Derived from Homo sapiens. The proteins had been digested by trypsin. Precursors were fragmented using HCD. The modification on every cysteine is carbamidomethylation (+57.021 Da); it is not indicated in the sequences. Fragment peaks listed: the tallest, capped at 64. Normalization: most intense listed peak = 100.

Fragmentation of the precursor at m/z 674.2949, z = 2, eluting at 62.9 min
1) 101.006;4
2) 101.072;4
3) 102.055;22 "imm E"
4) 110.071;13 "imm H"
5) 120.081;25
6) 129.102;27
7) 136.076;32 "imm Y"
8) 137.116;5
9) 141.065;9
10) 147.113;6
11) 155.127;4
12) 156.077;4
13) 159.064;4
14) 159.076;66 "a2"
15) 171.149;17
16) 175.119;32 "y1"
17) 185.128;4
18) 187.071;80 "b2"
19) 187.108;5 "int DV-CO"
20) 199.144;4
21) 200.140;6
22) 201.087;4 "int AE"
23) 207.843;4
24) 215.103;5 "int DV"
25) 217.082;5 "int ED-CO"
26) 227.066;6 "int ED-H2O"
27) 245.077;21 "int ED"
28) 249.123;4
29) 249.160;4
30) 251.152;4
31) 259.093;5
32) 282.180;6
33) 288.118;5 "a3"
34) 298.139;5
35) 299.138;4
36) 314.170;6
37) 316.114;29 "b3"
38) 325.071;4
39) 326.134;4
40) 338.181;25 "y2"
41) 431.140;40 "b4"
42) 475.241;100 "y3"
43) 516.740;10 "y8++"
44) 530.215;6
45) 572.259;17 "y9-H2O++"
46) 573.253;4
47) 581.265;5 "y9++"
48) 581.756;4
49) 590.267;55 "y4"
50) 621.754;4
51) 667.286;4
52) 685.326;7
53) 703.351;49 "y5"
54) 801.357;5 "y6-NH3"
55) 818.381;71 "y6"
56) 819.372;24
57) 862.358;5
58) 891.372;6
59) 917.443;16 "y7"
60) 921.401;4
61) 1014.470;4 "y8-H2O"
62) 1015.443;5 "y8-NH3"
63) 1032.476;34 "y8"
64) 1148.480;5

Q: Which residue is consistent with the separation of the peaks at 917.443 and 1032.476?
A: Difference 115.033, in line with aspartate (D) (residue mass 115.027).

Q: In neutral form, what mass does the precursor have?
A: The calculation (m/z − 1.00728) × 2 returns 1346.575 Da.

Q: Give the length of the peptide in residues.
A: The peptide is 11 residues long.

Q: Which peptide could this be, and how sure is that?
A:
#1 DAEDVDLN[Deamidated]HYR, probability 99%

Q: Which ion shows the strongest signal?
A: Ion: y3. m/z: 475.241. Corresponds to the last 3 residues (HYR), charge 1+.

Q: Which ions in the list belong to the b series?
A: b2, b3 and b4.

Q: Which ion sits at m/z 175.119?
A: At m/z 175.119 the ion is y1, which denotes the last residue (R), charge 1+.